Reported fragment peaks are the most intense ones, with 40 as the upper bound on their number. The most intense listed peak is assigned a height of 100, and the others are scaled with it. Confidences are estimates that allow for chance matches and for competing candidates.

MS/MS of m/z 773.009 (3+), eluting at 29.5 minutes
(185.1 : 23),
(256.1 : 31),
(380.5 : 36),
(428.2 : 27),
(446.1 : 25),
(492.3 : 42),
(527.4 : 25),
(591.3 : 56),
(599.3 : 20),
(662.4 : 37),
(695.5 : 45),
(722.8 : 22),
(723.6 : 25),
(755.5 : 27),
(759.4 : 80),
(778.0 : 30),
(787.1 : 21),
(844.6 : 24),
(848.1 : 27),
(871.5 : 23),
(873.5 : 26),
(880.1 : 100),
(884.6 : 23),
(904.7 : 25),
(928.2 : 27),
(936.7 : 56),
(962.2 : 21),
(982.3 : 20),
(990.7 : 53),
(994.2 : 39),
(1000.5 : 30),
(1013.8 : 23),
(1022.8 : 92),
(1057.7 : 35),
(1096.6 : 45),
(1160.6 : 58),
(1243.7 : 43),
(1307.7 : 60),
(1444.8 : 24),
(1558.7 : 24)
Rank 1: DSAGDIADQHFGDDNPAVVM[Oxidation]AR 99%
Mods: oxidation on M20; Formula: C95H145N29O37S; Monoisotopic mass: 2316.0077 Da; Bond coverage: 14 of 21; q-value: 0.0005; Stretches of unproven order: D1-A3, G12-D14, V19-R22
Peak assignments:
(185.1 : 23) b2-H2O,
(256.1 : 31) b3-H2O,
(380.5 : 36) y7²⁺,
(428.2 : 27) ?,
(446.1 : 25) b5,
(492.3 : 42) y4,
(527.4 : 25) ?,
(591.3 : 56) y5,
(599.3 : 20) ?,
(662.4 : 37) y6,
(695.5 : 45) ?,
(722.8 : 22) b14²⁺ or y13²⁺,
(723.6 : 25) ?,
(755.5 : 27) ?,
(759.4 : 80) y7,
(778.0 : 30) y14-H2O²⁺,
(787.1 : 21) y14²⁺,
(844.6 : 24) y15²⁺,
(848.1 : 27) ?,
(871.5 : 23) ?,
(873.5 : 26) y8,
(880.1 : 100) y16²⁺,
(884.6 : 23) ?,
(904.7 : 25) b18-H2O²⁺ or b18-NH3²⁺,
(928.2 : 27) ?,
(936.7 : 56) y17²⁺,
(962.2 : 21) ?,
(982.3 : 20) ?,
(990.7 : 53) ?,
(994.2 : 39) y18²⁺,
(1000.5 : 30) ?,
(1013.8 : 23) y19-H2O²⁺ or y19-NH3²⁺,
(1022.8 : 92) y19²⁺,
(1057.7 : 35) ?,
(1096.6 : 45) ?,
(1160.6 : 58) y11,
(1243.7 : 43) ?,
(1307.7 : 60) y12,
(1444.8 : 24) y13,
(1558.7 : 24) b15

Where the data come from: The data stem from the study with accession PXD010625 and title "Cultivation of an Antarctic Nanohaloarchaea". Experimental condition: run type: fraction series; organism: Candidatus Nanohaloarchaeum antarcticus with Halorubrum lacusprofundi (enrichment co-culture); material: cells (whole cell protein extract); extract: SDS-PAGE gel slice, in-gel trypsin digest; fraction: gel slice 175-315 kDa. Proteins were cut into peptides with trypsin. Instrument used: Orbitrap Fusion Lumos. Fragments were measured at unit resolution, so match them within 0.5 m/z.